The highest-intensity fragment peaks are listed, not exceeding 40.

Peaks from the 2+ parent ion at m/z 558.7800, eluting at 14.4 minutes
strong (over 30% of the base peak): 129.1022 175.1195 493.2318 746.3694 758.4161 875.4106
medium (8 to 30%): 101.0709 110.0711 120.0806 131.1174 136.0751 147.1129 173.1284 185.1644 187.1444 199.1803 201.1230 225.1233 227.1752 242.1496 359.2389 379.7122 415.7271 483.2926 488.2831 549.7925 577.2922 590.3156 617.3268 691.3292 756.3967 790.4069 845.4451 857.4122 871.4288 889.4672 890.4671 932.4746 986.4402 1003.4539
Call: IQEEEEALR
ID confidence: 0.99
PTMs: none
Molecular formula: C46H77N13O19
Precursor error: -0.4 ppm
Explained intensity: 38%
Backbone bonds with an ion: 6 of 8
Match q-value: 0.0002
Protein: TIGR03503 family protein (VC_2232, Q9KPY0)
Residues: 346-354
Protein's organism: Vibrio cholerae
Observed mass: 1115.545 Da
Interpreted peaks: [(875.4106, "y7"), (746.3694, "y6"), (175.1195, "y1"), (493.2318, "y8-H2O++"), (242.1496, "b2"), (986.4402, "y8-NH3"), (617.3268, "y5"), (225.1233, "b2-NH3"), (359.2389, "y3"), (101.0709, "immonium Q"), (488.2831, "y4")]

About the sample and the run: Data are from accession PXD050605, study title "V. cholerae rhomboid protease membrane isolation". Species of origin: Vibrio cholerae O1 biovar El Tor str. N16961. Sample details: strain: N16961; material: membrane fraction; fraction: gel band 10. Protease for the digest: trypsin. Spectrometer: Orbitrap Fusion Lumos.